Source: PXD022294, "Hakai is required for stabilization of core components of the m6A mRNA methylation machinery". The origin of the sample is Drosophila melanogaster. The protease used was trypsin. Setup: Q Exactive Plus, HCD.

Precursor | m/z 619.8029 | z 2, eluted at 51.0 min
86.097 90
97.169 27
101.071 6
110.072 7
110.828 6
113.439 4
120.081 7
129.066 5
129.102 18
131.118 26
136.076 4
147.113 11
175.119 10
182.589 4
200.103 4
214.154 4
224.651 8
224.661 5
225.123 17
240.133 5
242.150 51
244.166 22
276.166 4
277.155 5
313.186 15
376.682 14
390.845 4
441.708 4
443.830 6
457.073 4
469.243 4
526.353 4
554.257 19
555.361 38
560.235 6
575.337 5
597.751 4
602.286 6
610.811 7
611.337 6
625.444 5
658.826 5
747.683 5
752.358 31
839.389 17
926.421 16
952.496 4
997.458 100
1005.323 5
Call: IQASSPSYETR
Conf.: 99%
Elemental formula: C52H83N15O20; Error: -2.1 ppm; Bond coverage: 6 of 10; Order taken from the database: I1-Q2, P6-E9
Peak assignments: L/I immonium 86.097, Q immonium 101.071, Y immonium 136.076, y1 175.119, int. QA 200.103, a2 214.154, b2-NH3 225.123, b2 242.150, y2 276.166, b3 313.186, y6²⁺ 376.682, b5-H2O 469.243, y10-H2O²⁺ 554.257, y6 752.358, y7 839.389, y8 926.421, y9 997.458